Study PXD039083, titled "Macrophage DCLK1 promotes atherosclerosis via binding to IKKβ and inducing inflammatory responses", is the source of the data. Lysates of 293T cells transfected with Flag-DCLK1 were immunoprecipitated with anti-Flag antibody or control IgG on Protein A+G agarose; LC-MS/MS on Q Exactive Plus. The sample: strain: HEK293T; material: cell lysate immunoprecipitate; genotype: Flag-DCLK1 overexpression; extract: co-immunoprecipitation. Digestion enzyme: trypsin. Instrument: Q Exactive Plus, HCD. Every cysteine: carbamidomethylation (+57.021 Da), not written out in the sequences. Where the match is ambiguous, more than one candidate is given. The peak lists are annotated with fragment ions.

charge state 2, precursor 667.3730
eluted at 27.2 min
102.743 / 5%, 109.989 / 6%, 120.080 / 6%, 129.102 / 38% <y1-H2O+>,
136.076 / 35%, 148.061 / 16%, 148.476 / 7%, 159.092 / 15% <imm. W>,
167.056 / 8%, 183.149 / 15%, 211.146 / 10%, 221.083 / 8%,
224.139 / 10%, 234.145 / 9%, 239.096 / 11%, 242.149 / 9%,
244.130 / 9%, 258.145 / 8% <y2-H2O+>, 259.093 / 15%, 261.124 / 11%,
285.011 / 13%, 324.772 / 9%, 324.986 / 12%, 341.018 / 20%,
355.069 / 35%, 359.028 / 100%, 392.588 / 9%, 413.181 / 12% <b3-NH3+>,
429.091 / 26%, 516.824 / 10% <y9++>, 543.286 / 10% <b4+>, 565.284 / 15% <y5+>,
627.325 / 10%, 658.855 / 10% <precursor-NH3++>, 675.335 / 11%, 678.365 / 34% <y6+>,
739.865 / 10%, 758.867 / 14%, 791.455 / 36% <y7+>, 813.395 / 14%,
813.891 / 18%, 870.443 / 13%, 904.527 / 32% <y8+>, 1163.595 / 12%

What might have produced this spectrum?
WDKLLLTSTEK
Certainty: confident, 99%
Could also be: none in contention

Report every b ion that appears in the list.
b4.

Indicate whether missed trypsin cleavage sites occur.
The count is 1, after K3.

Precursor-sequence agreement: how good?
With a calculated m/z of 667.3717, the error comes to +1.9 ppm.

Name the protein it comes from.
tRNA methyltransferase 10 homolog C (TRMT10C, Q7L0Y3), residues 266 to 276.